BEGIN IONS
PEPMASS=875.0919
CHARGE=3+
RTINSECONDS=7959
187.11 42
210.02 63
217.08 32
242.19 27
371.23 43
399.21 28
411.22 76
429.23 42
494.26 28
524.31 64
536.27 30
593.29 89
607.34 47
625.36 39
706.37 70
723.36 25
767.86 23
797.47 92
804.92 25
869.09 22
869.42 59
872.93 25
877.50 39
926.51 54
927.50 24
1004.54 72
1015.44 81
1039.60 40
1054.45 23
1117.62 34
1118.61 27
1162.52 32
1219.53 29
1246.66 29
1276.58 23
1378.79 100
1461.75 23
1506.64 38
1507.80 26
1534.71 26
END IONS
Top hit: QRTEAANEDFGGTELQGLLGHSHR
Reliability: 90%
Other contenders: n/a
PTMs: none; Precursor error: +0.1 ppm; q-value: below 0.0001
Identified fragments:
| m/z | ion |
|---|---|
| 399.21 | y3 |
| 494.26 | y9-NH3^2 |
| 536.27 | y4 |
| 593.29 | y5 |
| 706.37 | y6 |
| 804.92 | y15^2 |
| 869.09 | precursor-H2O^3 |
| 869.42 | precursor-NH3^3 |
| 1004.54 | y9 |
| 1015.44 | b9 |
| 1117.62 | y10 |
| 1162.52 | b10 |
| 1219.53 | b11 |
| 1246.66 | y11 |
| 1461.75 | y14 |
| 1506.64 | b14 |

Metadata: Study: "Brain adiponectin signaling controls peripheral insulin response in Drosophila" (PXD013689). The sample was obtained from Drosophila melanogaster. Experimental condition: material: whole larvae lysate; extract: anti-Myc immunoprecipitation. The peptides come from proteins digested with trypsin. The instrument used was Q Exactive.